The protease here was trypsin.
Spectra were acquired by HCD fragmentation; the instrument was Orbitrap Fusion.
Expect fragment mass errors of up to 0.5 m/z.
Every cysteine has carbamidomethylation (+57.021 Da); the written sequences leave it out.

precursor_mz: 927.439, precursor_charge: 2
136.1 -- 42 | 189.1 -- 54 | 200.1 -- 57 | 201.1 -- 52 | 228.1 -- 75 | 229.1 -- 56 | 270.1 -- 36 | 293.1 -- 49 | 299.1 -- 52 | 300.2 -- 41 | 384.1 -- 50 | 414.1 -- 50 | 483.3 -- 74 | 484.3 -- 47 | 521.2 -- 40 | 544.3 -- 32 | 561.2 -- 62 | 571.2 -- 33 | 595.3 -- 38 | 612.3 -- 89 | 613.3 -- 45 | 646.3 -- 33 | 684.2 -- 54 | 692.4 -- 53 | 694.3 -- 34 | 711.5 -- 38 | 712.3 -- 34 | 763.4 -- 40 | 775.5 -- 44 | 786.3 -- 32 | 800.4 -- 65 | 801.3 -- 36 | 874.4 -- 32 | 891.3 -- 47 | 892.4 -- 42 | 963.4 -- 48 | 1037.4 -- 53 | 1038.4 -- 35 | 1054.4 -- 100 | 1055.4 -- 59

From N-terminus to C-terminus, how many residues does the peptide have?
Number of residues: 17.

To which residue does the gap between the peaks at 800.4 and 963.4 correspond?
Between the peaks lies a gap of 163.0, matching tyrosine (Y), for which the residue mass is 163.1.

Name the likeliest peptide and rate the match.
NLADFMAQYPATNVEVA 99%

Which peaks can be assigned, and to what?
189.1 -> y2; 800.4 -> y8; 963.4 -> y9; 228.1 -> b2; 299.1 -> b3; 414.1 -> b4; 561.2 -> b5; 692.4 -> b6; 763.4 -> b7; 891.3 -> b8; 1054.4 -> b9; 200.1 -> a2; 136.1 -> immonium Y; 801.3 -> y8 isotope; 1055.4 -> b9 isotope

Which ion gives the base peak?
m/z 1054.4: b9, the first 9 residues (NLADFMAQY), charge 1+.

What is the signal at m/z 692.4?
m/z 692.4 represents b6, namely the first 6 residues (NLADFM), charge 1+.

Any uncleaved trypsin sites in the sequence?
The peptide contains none.

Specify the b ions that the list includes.
b2, b3, b4, b5, b6, b7, b8 and b9.